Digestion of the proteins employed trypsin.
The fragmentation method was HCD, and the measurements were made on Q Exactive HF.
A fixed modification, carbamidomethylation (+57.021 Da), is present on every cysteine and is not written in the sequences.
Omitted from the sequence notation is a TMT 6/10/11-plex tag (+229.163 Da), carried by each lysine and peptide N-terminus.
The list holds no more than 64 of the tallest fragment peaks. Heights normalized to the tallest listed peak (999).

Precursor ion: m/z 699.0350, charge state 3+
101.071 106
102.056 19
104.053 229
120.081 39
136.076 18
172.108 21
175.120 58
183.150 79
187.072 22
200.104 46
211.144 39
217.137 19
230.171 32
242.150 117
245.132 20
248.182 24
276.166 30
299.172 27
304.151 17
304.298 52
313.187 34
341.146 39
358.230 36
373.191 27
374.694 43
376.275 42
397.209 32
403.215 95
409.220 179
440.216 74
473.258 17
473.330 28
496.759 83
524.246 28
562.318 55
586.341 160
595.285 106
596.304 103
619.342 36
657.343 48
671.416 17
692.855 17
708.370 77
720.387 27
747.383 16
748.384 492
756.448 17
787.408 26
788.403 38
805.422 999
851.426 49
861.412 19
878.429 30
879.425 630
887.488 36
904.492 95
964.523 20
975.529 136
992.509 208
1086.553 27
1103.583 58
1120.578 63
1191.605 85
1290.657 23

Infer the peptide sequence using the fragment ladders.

The precursor, m/z 699.0350 with charge state 3+, has neutral mass 2094.083 Da.

y ions: C-terminus first, starting mass water plus a proton (19.018):
y1 175.120: +156.102 = R
y3 409.220: +234.100 = possibly A + Y, or F + S, or H + P
y4 524.246: +115.026 = D
y5 595.285: +71.039 = A
y6 708.370: +113.085 = L/I
y7 805.422: +97.052 = P
y8 904.492: +99.070 = V
y9 975.529: +71.037 = A
y10 1103.583: +128.054 = Q
Gap between the last y ion and the whole peptide (MH+): 991.51 = residues left unassigned

b series, N-terminal residue first, counted from a proton (1.007):
b1 358.230: +357.223 = Q with the terminal +229.16
b3 562.318: +204.088 = possibly F + G
b4 619.342: +57.024 = G
b5 748.384: +129.042 = E
b6 879.425: +131.041 = M
b7 992.509: +113.084 = L/I
b8 1120.578: +128.069 = Q
b9 1191.605: +71.027 = A

Together the steps give Q(204.088 Da)GEMLQAVPLAD(234.100 Da)R, with each open stretch written as its mass. L is written for L/I.

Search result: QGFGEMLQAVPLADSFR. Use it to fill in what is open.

GF accounts for the 204.088 gap (calc. 204.090).
SF accounts for the 234.100 gap (calc. 234.100).
Calculated mass 2094.077 Da; observed 2094.083 Da.

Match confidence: almost certain
Interpreted peaks:
m/z 101.071: Q immonium
m/z 102.056: E immonium
m/z 104.053: M immonium
m/z 120.081: F immonium
m/z 172.108: internal QA-CO
m/z 175.120: y(1)
m/z 183.150: internal PL-CO
m/z 187.072: internal GE
m/z 200.104: internal QA
m/z 211.144: internal PL
m/z 217.137: internal ML-CO
m/z 230.171: intact tag
m/z 242.150: internal LQ
m/z 245.132: internal ML
m/z 299.172: internal QAV
m/z 313.187: internal LQA
m/z 358.230: b(1)
m/z 373.191: internal MLQ
m/z 397.209: internal PLAD
m/z 403.215: y(7)²⁺
m/z 409.220: y(3)
m/z 524.246: y(4)
m/z 562.318: b(3)
m/z 595.285: y(5)
m/z 619.342: b(4)
m/z 708.370: y(6)
m/z 720.387: a(5)
m/z 748.384: b(5)
m/z 787.408: y(7)-H2O
m/z 788.403: y(7)-NH3
m/z 805.422: y(7)
m/z 851.426: a(6)
m/z 861.412: b(6)-H2O
m/z 879.425: b(6)
m/z 904.492: y(8)
m/z 975.529: y(9)
m/z 992.509: b(7)
m/z 1086.553: y(10)-NH3
m/z 1103.583: y(10)
m/z 1120.578: b(8)
m/z 1191.605: b(9)